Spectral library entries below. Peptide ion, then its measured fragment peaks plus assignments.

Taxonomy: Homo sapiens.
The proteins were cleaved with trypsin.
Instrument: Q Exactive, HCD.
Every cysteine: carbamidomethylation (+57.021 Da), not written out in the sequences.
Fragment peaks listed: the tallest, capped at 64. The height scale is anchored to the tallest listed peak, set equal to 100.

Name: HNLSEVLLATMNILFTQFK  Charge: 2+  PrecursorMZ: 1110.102
<peaks>
• 101.072: 5% immonium Q
• 110.072: 81% immonium H
• 120.081: 11% immonium F
• 129.103: 9% y1-H2O
• 130.087: 4% y1-NH3
• 147.113: 8% y1
• 200.140: 9% NL-CO internal
• 207.088: 17%
• 224.115: 6% a2
• 228.135: 12% NL internal
• 230.114: 9% TQ internal
• 234.099: 6% b2-H2O
• 235.083: 22% b2-NH3
• 252.110: 100% b2
• 294.182: 24% y2
• 302.410: 6%
• 347.183: 51% b3-H2O
• 359.173: 6% MNI internal
• 365.194: 30% b3
• 377.183: 7% FTQ internal
• 387.135: 5%
• 404.231: 8% y3-H2O
• 405.213: 12% y3-NH3
• 422.240: 8% y3
• 434.216: 10% b4-H2O
• 452.226: 11% b4
• 518.231: 6%
• 523.289: 31% y4
• 530.796: 6% b10-H2O^2
• 531.258: 5%
• 539.798: 5% b10^2
• 543.280: 6%
• 553.276: 6% a5
• 560.319: 6%
• 563.259: 13% b5-H2O
• 581.270: 29% b5
• 596.312: 5% b11-H2O^2
• 635.317: 5%
• 652.345: 15% y5-H2O
• 662.331: 6%
• 663.312: 8% b6-NH3
• 670.358: 26% y5
• 680.338: 37% b6
• 718.884: 10% b13^2
• 719.386: 11% b13^2 iso1
• 753.392: 5%
• 765.429: 8% y6-H2O
• 776.399: 4% b7-NH3
• 783.442: 20% y6
• 793.423: 31% b7
• 878.508: 4% y7-H2O
• 889.490: 5%
• 906.506: 19% b8
• 977.546: 12% b9
• 1010.571: 7% y8
• 1060.581: 5% b10-H2O
• 1078.590: 4% b10
• 1141.612: 7% y9
• 1242.655: 13% y10
• 1313.695: 19% y11
• 1323.674: 5% b12
• 1426.778: 12% y12
• 1539.861: 11% y13
• 1856.020: 5%
</peaks>
Match probability: 99%

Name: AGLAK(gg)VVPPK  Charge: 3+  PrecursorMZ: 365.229
<peaks>
• 101.072: 4% a2
• 103.055: 2%
• 110.072: 7%
• 115.051: 7%
• 120.081: 32%
• 126.055: 5%
• 129.066: 8% b2
• 129.103: 17% y1-H2O
• 130.087: 10% y1-NH3
• 133.086: 5%
• 136.076: 3%
• 141.103: 9%
• 143.118: 25%
• 147.113: 17% y1
• 157.134: 3%
• 169.134: 4% VP-CO internal
• 171.113: 15% y3^2
• 175.120: 6%
• 184.133: 4%
• 189.160: 2%
• 195.113: 4% PP internal
• 197.129: 7% VP internal
• 199.181: 2%
• 213.123: 5%
• 215.103: 2%
• 218.175: 6%
• 218.188: 4%
• 226.155: 9% y2-H2O
• 233.129: 2%
• 234.178: 3%
• 242.150: 12% b3
• 244.166: 54% y2
• 259.129: 4%
• 271.140: 5%
• 274.188: 6%
• 278.999: 2%
• 285.192: 4% a4
• 291.192: 3%
• 297.009: 3%
• 297.192: 3%
• 305.190: 4%
• 313.188: 5% b4
• 314.183: 4% AK(gg) internal
• 314.219: 5%
• 319.118: 2%
• 323.208: 6% y3-H2O
• 325.189: 2%
• 329.103: 2%
• 338.011: 3%
• 341.219: 100% y3
• 347.111: 3%
• 347.160: 3%
• 347.198: 3%
• 350.193: 3%
• 403.230: 3%
• 413.252: 5% AK(gg)V internal
• 427.267: 3% LAK(gg) internal
• 440.288: 6% y4
• 441.283: 6% K(gg)VV internal
• 526.336: 3% LAK(gg)V internal
• 539.356: 2% y5
• 555.324: 4% b5
• 609.372: 3%
• 654.395: 8% b6
</peaks>
Match probability: 99%

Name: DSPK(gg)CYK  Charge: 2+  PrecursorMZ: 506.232
<peaks>
• 101.298: 1%
• 115.051: 6%
• 129.103: 12% y1-H2O
• 130.050: 11%
• 130.087: 6% y1-NH3
• 136.076: 2% immonium Y
• 139.051: 2%
• 147.113: 11% y1
• 157.061: 5%
• 157.098: 2%
• 167.082: 1%
• 175.072: 40% a2
• 203.066: 13% b2
• 217.971: 3%
• 254.114: 2%
• 271.140: 2%
• 296.106: 2% CY-CO internal
• 310.177: 4% y2
• 312.203: 1% PK(gg)-CO internal
• 318.152: 3%
• 324.102: 2% CY internal
• 340.198: 7% PK(gg) internal
• 348.182: 7%
• 376.692: 23%
• 382.692: 1%
• 387.686: 1%
• 391.698: 3%
• 396.691: 1% y5-NH3^2
• 403.177: 1% K(gg)C internal
• 405.203: 100% y5^2
• 410.197: 1%
• 411.203: 1%
• 420.208: 5%
• 425.201: 3%
• 431.202: 1%
• 431.695: 1%
• 436.193: 1%
• 438.146: 1%
• 439.714: 1% y6-H2O^2
• 440.206: 4% y6-NH3^2
• 444.706: 2%
• 448.719: 8% y6^2
• 449.214: 3%
• 453.711: 3%
• 465.711: 1%
• 468.717: 3%
• 470.208: 15% y3
• 497.228: 2% precursor-H2O^2
• 500.230: 5% PK(gg)C internal
• 566.241: 1% K(gg)CY internal
• 572.283: 1%
• 635.300: 2%
• 655.325: 1%
• 663.293: 6% PK(gg)CY internal
• 681.305: 3%
• 695.358: 2%
• 712.347: 11% y4
• 752.377: 3%
• 809.399: 27% y5
</peaks>
Match probability: 99%

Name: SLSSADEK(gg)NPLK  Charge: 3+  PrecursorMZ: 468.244
<peaks>
• 101.072: 7%
• 102.056: 30% immonium E
• 110.072: 24%
• 115.051: 10%
• 120.081: 20%
• 128.108: 4%
• 129.066: 6%
• 129.103: 27% y1-H2O
• 130.051: 4%
• 130.087: 17% y1-NH3
• 131.082: 4%
• 136.076: 14%
• 141.103: 8%
• 143.118: 6%
• 147.077: 10%
• 147.113: 29% y1
• 156.077: 4%
• 157.061: 8%
• 157.134: 19%
• 159.077: 5%
• 173.129: 100% a2
• 175.072: 9%
• 175.119: 9%
• 183.077: 4%
• 183.113: 4% b2-H2O
• 185.129: 15%
• 189.160: 4%
• 201.087: 5%
• 201.124: 15% b2
• 211.144: 4%
• 216.135: 4%
• 218.055: 12%
• 228.098: 8%
• 256.166: 7%
• 257.140: 6%
• 260.197: 6% y2
• 284.172: 3%
• 285.135: 16%
• 321.683: 5%
• 324.146: 3%
• 357.250: 15% y3
• 372.167: 4%
• 374.204: 5%
• 389.252: 10%
• 440.238: 4%
• 450.176: 4%
• 471.294: 7% y4
• 473.273: 7%
• 480.221: 4%
• 480.294: 6%
• 485.252: 8%
• 500.285: 4%
• 531.328: 3%
• 544.786: 4%
• 588.348: 11%
• 614.293: 10%
• 643.382: 6%
• 685.334: 6%
• 713.432: 5% y5
• 714.417: 4%
• 773.427: 4%
• 842.473: 4% y6
• 957.504: 5% y7
• 1028.536: 4% y8
</peaks>
Match probability: 99%

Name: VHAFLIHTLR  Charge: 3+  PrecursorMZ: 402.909
<peaks>
• 109.065: 8%
• 110.072: 100% immonium H
• 113.060: 6%
• 120.081: 29% immonium F
• 123.081: 13%
• 123.118: 14%
• 129.019: 7%
• 129.103: 21%
• 130.087: 11%
• 133.086: 6%
• 136.076: 14%
• 139.076: 6%
• 147.113: 12%
• 155.071: 6%
• 157.014: 10%
• 166.062: 19%
• 167.071: 7%
• 169.086: 17%
• 172.133: 10%
• 173.128: 6%
• 175.119: 20% y1
• 181.086: 8%
• 181.109: 6%
• 185.081: 22%
• 189.160: 16%
• 191.118: 12%
• 195.102: 6%
• 199.181: 7%
• 201.123: 6%
• 202.108: 51%
• 209.103: 12%
• 209.140: 8% a2
• 219.113: 14%
• 220.108: 10%
• 223.097: 6%
• 233.165: 8%
• 237.135: 20% b2
• 241.108: 7%
• 254.654: 11% y4-H2O^2
• 263.659: 16% y4^2
• 279.124: 7%
• 283.047: 8%
• 288.204: 6% y2
• 302.245: 9%
• 321.134: 15%
• 321.169: 10%
• 331.119: 6%
• 331.153: 9%
• 331.175: 7%
• 332.197: 6% AFL internal
• 339.144: 15%
• 349.129: 15%
• 349.165: 12%
• 356.172: 6% HAF internal
• 363.883: 10%
• 367.139: 22%
• 367.176: 11%
• 369.886: 10% y9^3
• 389.252: 21% y3
• 465.310: 7%
• 469.258: 8% HAFL internal
• 526.312: 22% y4
• 639.396: 10% y5
• 752.482: 6% y6
</peaks>
Match probability: 99%

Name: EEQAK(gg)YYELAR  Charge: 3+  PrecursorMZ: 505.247
<peaks>
• 101.072: 11% immonium Q
• 102.056: 9% a1
• 110.072: 14%
• 115.051: 4%
• 119.049: 5%
• 120.081: 6%
• 129.066: 4%
• 129.103: 15%
• 130.087: 5%
• 136.076: 100% immonium Y
• 141.103: 7%
• 143.118: 16%
• 147.113: 6%
• 155.082: 3%
• 157.134: 4% LA-CO internal
• 158.093: 7% y1-NH3
• 167.055: 5%
• 167.081: 4%
• 171.113: 6%
• 175.119: 28% y1
• 183.113: 3%
• 185.129: 3% LA internal
• 195.077: 6%
• 200.103: 3% QA internal
• 204.134: 4%
• 213.087: 8%
• 214.119: 3%
• 218.875: 7%
• 218.888: 4%
• 229.130: 5% y2-NH3
• 231.098: 7% a2
• 241.082: 11% b2-H2O
• 243.146: 3%
• 246.157: 17% y2
• 251.151: 3%
• 259.092: 3% b2
• 265.120: 6% YE-CO internal
• 271.141: 8%
• 293.113: 5% YE internal
• 299.062: 4%
• 299.140: 6%
• 301.059: 5%
• 316.166: 3%
• 342.214: 4% y3-NH3
• 345.225: 9%
• 349.189: 3%
• 351.130: 3%
• 359.241: 30% y3
• 369.141: 38% b3-H2O
• 406.210: 7% K(gg)Y internal
• 417.035: 4%
• 418.996: 9%
• 440.179: 11% b4-H2O
• 442.242: 3% QAK(gg) internal
• 470.273: 9% y4-H2O
• 488.284: 40% y4
• 529.207: 4%
• 602.279: 5%
• 619.319: 4% y9-H2O^2
• 642.293: 3%
• 651.348: 33% y5
• 682.318: 6% b5-H2O
• 814.411: 21% y6
• 828.351: 4%
</peaks>
Match probability: 99%